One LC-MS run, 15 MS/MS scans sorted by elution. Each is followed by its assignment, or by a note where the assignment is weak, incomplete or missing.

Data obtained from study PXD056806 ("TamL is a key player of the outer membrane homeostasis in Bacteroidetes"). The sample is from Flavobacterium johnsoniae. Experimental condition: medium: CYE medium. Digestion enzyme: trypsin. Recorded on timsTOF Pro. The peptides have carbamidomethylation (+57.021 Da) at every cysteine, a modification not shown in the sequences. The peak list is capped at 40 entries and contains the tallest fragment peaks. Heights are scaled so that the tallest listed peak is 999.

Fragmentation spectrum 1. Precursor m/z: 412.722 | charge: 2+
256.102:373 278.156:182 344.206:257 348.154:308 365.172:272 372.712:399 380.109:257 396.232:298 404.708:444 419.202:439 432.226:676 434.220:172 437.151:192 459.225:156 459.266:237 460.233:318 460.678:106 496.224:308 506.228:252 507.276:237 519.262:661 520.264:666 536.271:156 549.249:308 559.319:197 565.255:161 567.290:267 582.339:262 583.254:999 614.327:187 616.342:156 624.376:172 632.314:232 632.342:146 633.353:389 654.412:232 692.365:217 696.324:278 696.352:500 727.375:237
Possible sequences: {"KISM(+15.99)AMK": "60%", "KISMAM(+15.99)K": "40%"}
Same sequence; the site is what is uncertain.
Observed mass: 823.429 Da
Peak assignments, assuming the first:
256.102 373 none
278.156 182 y2
344.206 257 none
348.154 308 none
365.172 272 none
372.712 399 none
380.109 257 none
396.232 298 none
404.708 444 none
419.202 439 none
432.226 676 y4-CH4SO
434.220 172 none
437.151 192 none
459.225 156 b4-NH3
459.266 237 none
460.233 318 none
460.678 106 none
496.224 308 y4
506.228 252 none
507.276 237 none
519.262 661 y5-CH4SO
520.264 666 none
536.271 156 none
549.249 308 none
559.319 197 none
565.255 161 y5-H2O
567.290 267 none
582.339 262 none
583.254 999 y5
614.327 187 none
616.342 156 none
624.376 172 none
632.314 232 none
632.342 146 y6-CH4SO
633.353 389 none
654.412 232 none
692.365 217 none
696.324 278 none
696.352 500 y6
727.375 237 none

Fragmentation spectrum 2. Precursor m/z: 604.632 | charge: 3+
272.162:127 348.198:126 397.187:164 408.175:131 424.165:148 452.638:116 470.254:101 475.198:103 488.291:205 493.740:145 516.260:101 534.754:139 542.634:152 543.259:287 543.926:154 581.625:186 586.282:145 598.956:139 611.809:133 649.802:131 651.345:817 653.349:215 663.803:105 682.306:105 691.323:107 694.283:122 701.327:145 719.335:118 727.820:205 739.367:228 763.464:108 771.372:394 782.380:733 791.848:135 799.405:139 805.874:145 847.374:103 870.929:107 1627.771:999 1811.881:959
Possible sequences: {"AISSHKDYQMYEAIR": "99%"}
Observed mass: 1810.874 Da | Stretches of unproven order: S4-D7, Y8-Q9, E12-R15
Peak assignments:
272.162 127 b3
348.198 126 none
397.187 164 none
408.175 131 none
424.165 148 none
452.638 116 none
470.254 101 none
475.198 103 none
488.291 205 y4
493.740 145 none
516.260 101 none
534.754 139 none
542.634 152 none
543.259 287 y13+++
543.926 154 none
581.625 186 none
586.282 145 none
598.956 139 p-NH3+++
611.809 133 none
649.802 131 y10-H2O++
651.345 817 y5
653.349 215 none
663.803 105 none
682.306 105 none
691.323 107 none
694.283 122 none
701.327 145 none
719.335 118 none
727.820 205 none
739.367 228 b7
763.464 108 none
771.372 394 none
782.380 733 y6
791.848 135 none
799.405 139 none
805.874 145 y13-NH3++
847.374 103 none
870.929 107 y14++
1627.771 999 y13
1811.881 959 p

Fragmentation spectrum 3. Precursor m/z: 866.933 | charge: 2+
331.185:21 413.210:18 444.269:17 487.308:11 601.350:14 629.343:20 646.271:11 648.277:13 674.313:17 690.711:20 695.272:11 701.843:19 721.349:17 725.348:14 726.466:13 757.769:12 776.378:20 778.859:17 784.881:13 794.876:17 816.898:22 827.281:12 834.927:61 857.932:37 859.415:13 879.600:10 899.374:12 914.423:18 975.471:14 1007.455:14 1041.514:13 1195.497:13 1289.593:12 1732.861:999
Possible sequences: {"KAMLANM(+15.99)ACSLIEHK": "90%"}
Observed mass: 1731.851 Da | Stretches of unproven order: K1-M3, A5-N6, A8-C9, S10-I12, H14-K15
Peak assignments:
331.185 21 b3
413.210 18 y3
444.269 17 b4
487.308 11 none
601.350 14 a6
629.343 20 b6
646.271 11 none
648.277 13 none
674.313 17 none
690.711 20 none
695.272 11 none
701.843 19 y12++
721.349 17 none
725.348 14 b13++
726.466 13 none
757.769 12 none
776.378 20 b7
778.859 17 none
784.881 13 b14-H2O++
794.876 17 none
816.898 22 none
827.281 12 none
834.927 61 p-CH4SO++
857.932 37 p-H2O++
859.415 13 none
879.600 10 none
899.374 12 none
914.423 18 none
975.471 14 none
1007.455 14 b9
1041.514 13 none
1195.497 13 none
1289.593 12 y11
1732.861 999 p

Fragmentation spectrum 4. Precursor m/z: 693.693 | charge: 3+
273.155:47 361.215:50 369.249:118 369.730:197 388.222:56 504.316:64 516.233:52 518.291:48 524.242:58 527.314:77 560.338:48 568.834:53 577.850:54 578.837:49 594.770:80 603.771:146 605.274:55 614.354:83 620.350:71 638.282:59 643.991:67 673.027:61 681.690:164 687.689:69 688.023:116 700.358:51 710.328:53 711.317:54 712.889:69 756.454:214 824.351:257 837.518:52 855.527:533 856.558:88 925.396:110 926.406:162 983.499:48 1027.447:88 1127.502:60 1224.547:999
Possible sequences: {"IKIVSSQVPTTTDANDSFR": "99%"}
Observed mass: 2078.057 Da | Stretches of unproven order: K2-Q7, D13-A14, D16-R19
Peak assignments:
273.155 47 none
361.215 50 none
369.249 118 none
369.730 197 b7-H2O++
388.222 56 none
504.316 64 none
516.233 52 none
518.291 48 none
524.242 58 y4
527.314 77 b10++
560.338 48 none
568.834 53 b11-H2O++
577.850 54 b11++
578.837 49 none
594.770 80 none
603.771 146 y11-H2O++
605.274 55 none
614.354 83 none
620.350 71 none
638.282 59 y5
643.991 67 none
673.027 61 none
681.690 164 none
687.689 69 p-H2O+++
688.023 116 p-NH3+++
700.358 51 none
710.328 53 none
711.317 54 none
712.889 69 b14-NH3++
756.454 214 b7
824.351 257 y7
837.518 52 b8-H2O
855.527 533 b8
856.558 88 none
925.396 110 y8
926.406 162 none
983.499 48 y18++
1027.447 88 none
1127.502 60 y10
1224.547 999 y11

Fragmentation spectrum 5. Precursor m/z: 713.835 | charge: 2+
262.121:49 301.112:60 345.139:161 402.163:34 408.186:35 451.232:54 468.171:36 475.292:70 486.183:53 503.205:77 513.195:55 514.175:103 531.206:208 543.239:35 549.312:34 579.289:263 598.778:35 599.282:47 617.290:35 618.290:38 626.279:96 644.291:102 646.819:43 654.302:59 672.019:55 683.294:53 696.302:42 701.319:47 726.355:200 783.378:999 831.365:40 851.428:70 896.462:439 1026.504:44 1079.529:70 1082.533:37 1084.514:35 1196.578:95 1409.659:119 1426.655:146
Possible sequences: {"TENGEIGFGAEFR": "99%"}
Observed mass: 1425.655 Da | Stretches of unproven order: T1-E2, G9-A10, E11-R13
Peak assignments:
262.121 49 internal GFG
301.112 60 none
345.139 161 b3
402.163 34 b4
408.186 35 none
451.232 54 y3
468.171 36 none
475.292 70 none
486.183 53 none
503.205 77 none
513.195 55 b5-H2O
514.175 103 b5-NH3
531.206 208 b5
543.239 35 none
549.312 34 none
579.289 263 y5
598.778 35 none
599.282 47 none
617.290 35 none
618.290 38 none
626.279 96 b6-H2O
644.291 102 b6
646.819 43 none
654.302 59 y12-H2O++
672.019 55 none
683.294 53 b7-H2O
696.302 42 none
701.319 47 b7
726.355 200 y6
783.378 999 y7
831.365 40 b8-NH3
851.428 70 none
896.462 439 y8
1026.504 44 none
1079.529 70 none
1082.533 37 y10
1084.514 35 none
1196.578 95 y11
1409.659 119 none
1426.655 146 p

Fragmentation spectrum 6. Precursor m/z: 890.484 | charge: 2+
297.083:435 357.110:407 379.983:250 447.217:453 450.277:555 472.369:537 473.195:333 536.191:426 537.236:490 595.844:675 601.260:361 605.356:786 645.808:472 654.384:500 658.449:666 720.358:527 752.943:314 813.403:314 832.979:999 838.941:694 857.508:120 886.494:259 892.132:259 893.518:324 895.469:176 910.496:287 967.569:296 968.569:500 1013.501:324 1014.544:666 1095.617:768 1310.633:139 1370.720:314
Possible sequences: {"DSNGVVLQHGDSVVLIK": "90%"}
Observed mass: 1778.953 Da | Stretches of unproven order: S2-V5, V6-L7, H9-D11, S12-K17
Peak assignments:
297.083 435 none
357.110 407 b4-NH3
379.983 250 none
447.217 453 none
450.277 555 none
472.369 537 none
473.195 333 b5
536.191 426 none
537.236 490 none
595.844 675 y11-H2O++
601.260 361 none
605.356 786 none
645.808 472 b13-H2O++
654.384 500 y12++
658.449 666 y6
720.358 527 none
752.943 314 none
813.403 314 b8
832.979 999 y16++
838.941 694 none
857.508 120 none
886.494 259 none
892.132 259 none
893.518 324 none
895.469 176 none
910.496 287 none
967.569 296 y9
968.569 500 none
1013.501 324 none
1014.544 666 none
1095.617 768 y10
1310.633 139 none
1370.720 314 none

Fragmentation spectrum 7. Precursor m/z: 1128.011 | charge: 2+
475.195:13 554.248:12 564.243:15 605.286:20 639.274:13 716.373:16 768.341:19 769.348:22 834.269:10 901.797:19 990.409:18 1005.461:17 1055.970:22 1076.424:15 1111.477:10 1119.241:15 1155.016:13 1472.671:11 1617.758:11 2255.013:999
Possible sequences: {"LDHSEGSFDSADLIYGGDTQK": "60%", "none of these": "40%"}
Observed mass: 2254.007 Da
Peak assignments:
475.195 13 none
554.248 12 none
564.243 15 b5-H2O
605.286 20 y6
639.274 13 b6
716.373 16 none
768.341 19 y7
769.348 22 none
834.269 10 none
901.797 19 none
990.409 18 none
1005.461 17 none
1055.970 22 none
1076.424 15 none
1111.477 10 none
1119.241 15 none
1155.016 13 none
1472.671 11 none
1617.758 11 none
2255.013 999 p

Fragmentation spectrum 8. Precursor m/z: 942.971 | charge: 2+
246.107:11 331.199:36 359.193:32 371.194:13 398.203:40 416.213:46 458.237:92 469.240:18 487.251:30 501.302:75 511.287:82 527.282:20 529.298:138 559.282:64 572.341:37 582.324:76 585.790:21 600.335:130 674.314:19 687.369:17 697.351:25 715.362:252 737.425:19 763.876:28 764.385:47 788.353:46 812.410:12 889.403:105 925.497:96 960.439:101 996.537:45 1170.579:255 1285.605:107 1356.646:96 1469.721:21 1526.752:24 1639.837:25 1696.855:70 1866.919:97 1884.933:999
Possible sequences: {"TSGLGIADPIATNDTPEGR": "99%"}
Observed mass: 1883.927 Da | Stretches of unproven order: T1-S2, P16-R19
Peak assignments:
246.107 11 b3
331.199 36 a4
359.193 32 b4
371.194 13 none
398.203 40 b5-H2O
416.213 46 b5
458.237 92 y4
469.240 18 none
487.251 30 none
501.302 75 a6
511.287 82 b6-H2O
527.282 20 none
529.298 138 b6
559.282 64 y5
572.341 37 a7
582.324 76 b7-H2O
585.790 21 y11++
600.335 130 b7
674.314 19 y6
687.369 17 a8
697.351 25 b8-H2O
715.362 252 b8
737.425 19 none
763.876 28 y15++
764.385 47 none
788.353 46 y7
812.410 12 b9
889.403 105 y8
925.497 96 b10
960.439 101 y9
996.537 45 b11
1170.579 255 y11
1285.605 107 y12
1356.646 96 y13
1469.721 21 y14
1526.752 24 y15
1639.837 25 y16
1696.855 70 y17
1866.919 97 none
1884.933 999 p

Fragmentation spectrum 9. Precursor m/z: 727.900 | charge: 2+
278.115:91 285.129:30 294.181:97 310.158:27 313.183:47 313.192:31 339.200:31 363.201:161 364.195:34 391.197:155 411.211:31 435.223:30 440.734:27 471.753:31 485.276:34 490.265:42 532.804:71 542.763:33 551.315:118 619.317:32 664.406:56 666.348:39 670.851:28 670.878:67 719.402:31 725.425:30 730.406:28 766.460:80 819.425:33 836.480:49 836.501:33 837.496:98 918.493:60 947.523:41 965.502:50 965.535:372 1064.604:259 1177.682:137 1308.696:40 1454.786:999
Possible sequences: {"GGYIVEATLKEFK": "99%"}
Observed mass: 1453.785 Da | Stretches of unproven order: A7-T8, K10-E11
Peak assignments:
278.115 91 b3
285.129 30 none
294.181 97 y2
310.158 27 none
313.183 47 none
313.192 31 none
339.200 31 none
363.201 161 a4
364.195 34 none
391.197 155 b4
411.211 31 none
435.223 30 none
440.734 27 none
471.753 31 none
485.276 34 none
490.265 42 b5
532.804 71 y9++
542.763 33 none
551.315 118 y4
619.317 32 b6
664.406 56 y5
666.348 39 none
670.851 28 none
670.878 67 y11++
719.402 31 none
725.425 30 none
730.406 28 none
766.460 80 none
819.425 33 none
836.480 49 y7
836.501 33 none
837.496 98 none
918.493 60 none
947.523 41 y8-H2O
965.502 50 none
965.535 372 y8
1064.604 259 y9
1177.682 137 y10
1308.696 40 b12
1454.786 999 p

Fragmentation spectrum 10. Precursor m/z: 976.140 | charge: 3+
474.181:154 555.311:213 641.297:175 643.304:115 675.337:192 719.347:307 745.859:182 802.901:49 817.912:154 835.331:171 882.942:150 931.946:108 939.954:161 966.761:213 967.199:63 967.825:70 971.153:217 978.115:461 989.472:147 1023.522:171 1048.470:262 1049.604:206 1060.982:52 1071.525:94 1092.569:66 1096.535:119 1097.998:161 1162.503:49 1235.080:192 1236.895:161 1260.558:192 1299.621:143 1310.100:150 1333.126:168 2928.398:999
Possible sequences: {"IDTQEKYTIQESTINNPYFDYTSR": "90%"}
Observed mass: 2925.398 Da | Stretches of unproven order: I1-Q4, E5-I9, Q10-E11, T13-N15, P17-F19, D20-T22, S23-R24
Peak assignments:
474.181 154 none
555.311 213 none
641.297 175 y5
643.304 115 none
675.337 192 b11++
719.347 307 none
745.859 182 y12++
802.901 49 none
817.912 154 none
835.331 171 none
882.942 150 b15++
931.946 108 none
939.954 161 b16++
966.761 213 none
967.199 63 none
967.825 70 none
971.153 217 none
978.115 461 none
989.472 147 none
1023.522 171 none
1048.470 262 y8
1049.604 206 none
1060.982 52 none
1071.525 94 none
1092.569 66 b9
1096.535 119 none
1097.998 161 y18-NH3++
1162.503 49 y9
1235.080 192 y20++
1236.895 161 none
1260.558 192 none
1299.621 143 none
1310.100 150 none
1333.126 168 b22++
2928.398 999 none

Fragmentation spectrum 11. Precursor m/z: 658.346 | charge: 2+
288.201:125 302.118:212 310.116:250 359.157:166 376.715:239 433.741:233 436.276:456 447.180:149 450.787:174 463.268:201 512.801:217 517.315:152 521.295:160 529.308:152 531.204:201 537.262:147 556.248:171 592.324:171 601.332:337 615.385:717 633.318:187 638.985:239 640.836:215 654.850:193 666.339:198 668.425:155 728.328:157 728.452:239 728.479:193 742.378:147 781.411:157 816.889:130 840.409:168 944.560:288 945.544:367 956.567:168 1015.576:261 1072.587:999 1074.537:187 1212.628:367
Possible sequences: {"NEGATDLVLDLR": "99%"}
Observed mass: 1314.677 Da | Stretches of unproven order: A4-D6, V8-D10, L11-R12
Peak assignments:
288.201 125 y2
302.118 212 none
310.116 250 none
359.157 166 internal EGAT
376.715 239 none
433.741 233 none
436.276 456 none
447.180 149 none
450.787 174 none
463.268 201 none
512.801 217 none
517.315 152 none
521.295 160 none
529.308 152 none
531.204 201 none
537.262 147 none
556.248 171 none
592.324 171 y11-H2O++
601.332 337 y11++
615.385 717 y5
633.318 187 none
638.985 239 none
640.836 215 none
654.850 193 none
666.339 198 none
668.425 155 none
728.328 157 none
728.452 239 none
728.479 193 y6
742.378 147 none
781.411 157 none
816.889 130 none
840.409 168 none
944.560 288 none
945.544 367 none
956.567 168 none
1015.576 261 y9
1072.587 999 y10
1074.537 187 none
1212.628 367 none

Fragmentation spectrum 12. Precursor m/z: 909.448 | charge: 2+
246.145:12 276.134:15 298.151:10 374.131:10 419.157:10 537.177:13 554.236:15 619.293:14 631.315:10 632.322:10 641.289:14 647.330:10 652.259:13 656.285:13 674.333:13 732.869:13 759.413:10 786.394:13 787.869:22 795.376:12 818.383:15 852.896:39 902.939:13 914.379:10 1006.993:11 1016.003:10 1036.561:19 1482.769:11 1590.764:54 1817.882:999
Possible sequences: {"IDQFYDMIEKEMKK": "60%", "none of these": "40%"}
Observed mass: 1816.881 Da
Peak assignments:
246.145 12 none
276.134 15 none
298.151 10 none
374.131 10 none
419.157 10 none
537.177 13 none
554.236 15 none
619.293 14 none
631.315 10 none
632.322 10 none
641.289 14 none
647.330 10 none
652.259 13 none
656.285 13 none
674.333 13 none
732.869 13 none
759.413 10 none
786.394 13 y12-H2O++
787.869 22 none
795.376 12 y12++
818.383 15 none
852.896 39 y13++
902.939 13 none
914.379 10 none
1006.993 11 none
1016.003 10 none
1036.561 19 y8
1482.769 11 none
1590.764 54 none
1817.882 999 p

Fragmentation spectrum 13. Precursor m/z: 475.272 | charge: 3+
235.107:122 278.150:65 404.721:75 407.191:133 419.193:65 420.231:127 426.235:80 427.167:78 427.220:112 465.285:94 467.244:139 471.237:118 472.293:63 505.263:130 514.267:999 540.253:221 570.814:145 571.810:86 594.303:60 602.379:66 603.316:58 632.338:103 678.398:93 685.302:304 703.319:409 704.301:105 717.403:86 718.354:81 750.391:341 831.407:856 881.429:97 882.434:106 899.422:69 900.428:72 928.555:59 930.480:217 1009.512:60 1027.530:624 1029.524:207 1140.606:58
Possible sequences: {"AVIIPVKYDFMK": "99%"}
Observed mass: 1422.794 Da | Stretches of unproven order: A1-I3, D9-F10, M11-K12
Peak assignments:
235.107 122 none
278.150 65 y2
404.721 75 none
407.191 133 internal KYD
419.193 65 none
420.231 127 none
426.235 80 none
427.167 78 none
427.220 112 none
465.285 94 none
467.244 139 none
471.237 118 none
472.293 63 none
505.263 130 y8-H2O++
514.267 999 y8++
540.253 221 y4
570.814 145 y9++
571.810 86 none
594.303 60 none
602.379 66 none
603.316 58 internal PVKYD
632.338 103 none
678.398 93 none
685.302 304 y5-H2O
703.319 409 y5
704.301 105 none
717.403 86 none
718.354 81 none
750.391 341 none
831.407 856 y6
881.429 97 none
882.434 106 none
899.422 69 none
900.428 72 none
928.555 59 none
930.480 217 y7
1009.512 60 y8-H2O
1027.530 624 y8
1029.524 207 none
1140.606 58 y9

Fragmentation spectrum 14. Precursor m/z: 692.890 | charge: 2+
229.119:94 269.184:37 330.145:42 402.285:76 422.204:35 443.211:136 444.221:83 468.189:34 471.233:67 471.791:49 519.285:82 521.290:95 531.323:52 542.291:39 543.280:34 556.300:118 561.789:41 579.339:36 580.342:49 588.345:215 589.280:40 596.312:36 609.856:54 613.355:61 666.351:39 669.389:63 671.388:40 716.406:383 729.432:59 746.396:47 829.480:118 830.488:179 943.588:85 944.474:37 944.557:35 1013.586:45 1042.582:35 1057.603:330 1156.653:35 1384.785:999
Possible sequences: {"DLVDILQGEVRK": "99%"}
Observed mass: 1383.765 Da | Stretches of unproven order: D1-L2, V10-K12
Peak assignments:
229.119 94 b2
269.184 37 none
330.145 42 none
402.285 76 y3
422.204 35 none
443.211 136 b4
444.221 83 none
468.189 34 none
471.233 67 none
471.791 49 y8++
519.285 82 none
521.290 95 none
531.323 52 y4
542.291 39 none
543.280 34 none
556.300 118 b5
561.789 41 none
579.339 36 none
580.342 49 none
588.345 215 y5
589.280 40 none
596.312 36 none
609.856 54 none
613.355 61 none
666.351 39 none
669.389 63 b6
671.388 40 none
716.406 383 y6
729.432 59 none
746.396 47 none
829.480 118 y7
830.488 179 none
943.588 85 none
944.474 37 none
944.557 35 none
1013.586 45 none
1042.582 35 none
1057.603 330 y9
1156.653 35 y10
1384.785 999 p

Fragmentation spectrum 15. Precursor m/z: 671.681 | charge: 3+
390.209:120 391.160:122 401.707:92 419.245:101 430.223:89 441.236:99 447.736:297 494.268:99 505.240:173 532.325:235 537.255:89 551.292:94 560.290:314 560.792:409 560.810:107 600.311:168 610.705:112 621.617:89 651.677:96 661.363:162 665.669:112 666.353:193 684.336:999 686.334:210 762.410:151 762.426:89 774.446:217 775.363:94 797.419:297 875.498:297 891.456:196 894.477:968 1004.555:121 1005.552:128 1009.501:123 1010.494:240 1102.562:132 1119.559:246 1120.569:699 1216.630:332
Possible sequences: {"IPAHLLETEDPIFEFNK": "99%"}
Observed mass: 2012.021 Da | Stretches of unproven order: I1-H4, L6-E7, F13-K17
Peak assignments:
390.209 120 y6-H2O++
391.160 122 internal EFN
401.707 92 none
419.245 101 b4
430.223 89 none
441.236 99 none
447.736 297 y7++
494.268 99 none
505.240 173 none
532.325 235 b5
537.255 89 none
551.292 94 b10-H2O++
560.290 314 b10++
560.792 409 b10++ M+1
560.810 107 none
600.311 168 none
610.705 112 none
621.617 89 none
651.677 96 none
661.363 162 internal PAHLLE
665.669 112 p-H2O+++
666.353 193 none
684.336 999 y5
686.334 210 none
762.410 151 none
762.426 89 none
774.446 217 b7
775.363 94 none
797.419 297 y6
875.498 297 b8
891.456 196 none
894.477 968 y7
1004.555 121 b9
1005.552 128 b9 M+1
1009.501 123 y8
1010.494 240 none
1102.562 132 none
1119.559 246 b10
1120.569 699 none
1216.630 332 b11